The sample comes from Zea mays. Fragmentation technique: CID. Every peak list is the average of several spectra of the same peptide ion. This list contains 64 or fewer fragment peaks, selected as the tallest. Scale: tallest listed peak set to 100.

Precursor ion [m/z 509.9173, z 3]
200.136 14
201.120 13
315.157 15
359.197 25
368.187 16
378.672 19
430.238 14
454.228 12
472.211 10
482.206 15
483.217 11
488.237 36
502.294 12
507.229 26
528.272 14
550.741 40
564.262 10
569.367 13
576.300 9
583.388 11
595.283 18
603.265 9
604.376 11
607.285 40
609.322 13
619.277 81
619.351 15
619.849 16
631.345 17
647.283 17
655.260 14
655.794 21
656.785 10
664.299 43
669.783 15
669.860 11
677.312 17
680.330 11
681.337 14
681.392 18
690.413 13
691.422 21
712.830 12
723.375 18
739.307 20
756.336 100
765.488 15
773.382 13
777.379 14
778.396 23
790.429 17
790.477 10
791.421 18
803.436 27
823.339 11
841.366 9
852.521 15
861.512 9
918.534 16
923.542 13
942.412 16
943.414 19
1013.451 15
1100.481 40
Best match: SLNLSAWHMEPSR - 0.99
PTMs: none | Molecular formula: C66H102N20O20S | Monoisotopic mass: 1526.7300 Da | Matched intensity: 49% | Cleavages seen: 10 of 12 | Order not shown by the fragments: S1-L2, P11-S12
Matched peaks:
200.136 14 none
201.120 13 b2
315.157 15 b3
359.197 25 y3
368.187 16 none
378.672 19 y6++
430.238 14 none
454.228 12 none
472.211 10 none
482.206 15 int. SAWH
483.217 11 none
488.237 36 y4
502.294 12 none
507.229 26 y8++
528.272 14 none
550.741 40 y9++
564.262 10 none
569.367 13 none
576.300 9 none
583.388 11 none
595.283 18 none
603.265 9 none
604.376 11 none
607.285 40 y10++
609.322 13 none
619.277 81 y5
619.351 15 none
619.849 16 none
631.345 17 none
647.283 17 none
655.260 14 none
655.794 21 y11-NH3++
656.785 10 none
664.299 43 y11++
669.783 15 none
669.860 11 none
677.312 17 b12++
680.330 11 none
681.337 14 none
681.392 18 none
690.413 13 none
691.422 21 none
712.830 12 none
723.375 18 none
739.307 20 y6-NH3
756.336 100 y6
765.488 15 none
773.382 13 none
777.379 14 none
778.396 23 none
790.429 17 none
790.477 10 none
791.421 18 none
803.436 27 none
823.339 11 none
841.366 9 none
852.521 15 none
861.512 9 none
918.534 16 none
923.542 13 none
942.412 16 y7
943.414 19 y7 isotope
1013.451 15 y8
1100.481 40 y9